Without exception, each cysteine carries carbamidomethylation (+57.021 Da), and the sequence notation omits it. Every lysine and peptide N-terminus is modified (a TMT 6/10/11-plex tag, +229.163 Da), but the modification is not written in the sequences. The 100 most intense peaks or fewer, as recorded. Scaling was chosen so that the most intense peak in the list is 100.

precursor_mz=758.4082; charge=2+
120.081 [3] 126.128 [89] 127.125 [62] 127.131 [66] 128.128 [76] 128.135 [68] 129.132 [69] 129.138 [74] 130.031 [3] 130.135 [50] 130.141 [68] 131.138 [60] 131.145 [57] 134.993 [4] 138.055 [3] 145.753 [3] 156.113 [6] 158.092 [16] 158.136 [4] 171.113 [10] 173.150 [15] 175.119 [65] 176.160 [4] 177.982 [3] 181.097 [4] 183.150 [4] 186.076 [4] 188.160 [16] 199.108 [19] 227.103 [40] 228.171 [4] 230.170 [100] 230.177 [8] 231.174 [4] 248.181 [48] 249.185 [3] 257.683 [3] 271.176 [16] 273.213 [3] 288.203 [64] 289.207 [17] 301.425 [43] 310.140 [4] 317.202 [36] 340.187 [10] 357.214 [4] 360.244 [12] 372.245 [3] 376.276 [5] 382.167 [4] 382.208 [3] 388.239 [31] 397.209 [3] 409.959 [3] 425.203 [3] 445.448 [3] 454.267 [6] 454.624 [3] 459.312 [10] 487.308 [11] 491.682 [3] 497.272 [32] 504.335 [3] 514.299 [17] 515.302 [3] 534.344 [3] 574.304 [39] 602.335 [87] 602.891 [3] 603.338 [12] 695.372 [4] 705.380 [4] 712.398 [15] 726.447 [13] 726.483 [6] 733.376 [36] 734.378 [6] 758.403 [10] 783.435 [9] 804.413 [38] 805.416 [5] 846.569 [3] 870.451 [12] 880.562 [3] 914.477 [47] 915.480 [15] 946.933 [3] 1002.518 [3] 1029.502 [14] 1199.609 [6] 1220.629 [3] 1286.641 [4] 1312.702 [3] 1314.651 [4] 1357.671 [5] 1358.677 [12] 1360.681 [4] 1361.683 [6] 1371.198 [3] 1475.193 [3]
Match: SAVDMAPTPELR - 99%
Calculated mass: 1514.7966 Da | Error: +3.5 ppm | Intensity explained: 81% | Bond coverage: 9 of 11 | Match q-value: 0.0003 | Neutral mass: 1514.802 Da | Residues the ladder does not order: P7-T8, P9-E10
What each peak is:
230.17,cleaved tag
126.13,reporter ion
602.34,b4
128.13,reporter ion
129.14,reporter ion
129.13,reporter ion
128.14,reporter ion
130.14,reporter ion
127.13,reporter ion
175.12,y1
288.20,y2
127.13,reporter ion
131.14,reporter ion
131.15,reporter ion
130.14,reporter ion
914.48,y8
227.10,internal PE
804.41,b6
317.20,b1
733.38,b5
497.27,y4-NH3
388.24,b2
199.11,internal PT
514.30,y4
289.21,y2 13C
271.18,y2-NH3
158.09,y1-NH3
915.48,y8 13C
712.40,y6
1029.50,y9
603.34,b4 13C
360.24,a2
487.31,b3
758.40,prec++
171.11,internal AV
459.31,a3
340.19,internal PEL
783.44,y7
1199.61,y11
734.38,b5 13C
805.42,b6 13C
181.10,internal PT-H2O
695.37,y6-NH3
231.17,cleaved tag 13C
705.38,a5
1002.52,b8
425.20,internal PTPE
515.30,y4 13C

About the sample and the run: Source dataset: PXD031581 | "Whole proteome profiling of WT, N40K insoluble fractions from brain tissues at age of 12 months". The material is from Mus musculus. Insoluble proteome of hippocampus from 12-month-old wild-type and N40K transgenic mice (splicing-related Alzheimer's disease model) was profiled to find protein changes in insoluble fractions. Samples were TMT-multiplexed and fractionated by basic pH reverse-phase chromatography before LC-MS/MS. Conditions of this sample: run type: fraction series; material: hippocampus; time: 12 months of age; extract: RIPA-insoluble fraction (8 M urea, 2% SDS); tmt mix: wild type and N40K transgenic; fraction: 32. Digestion was done with trypsin. Instrument: Q Exactive HF; fragmentation: HCD.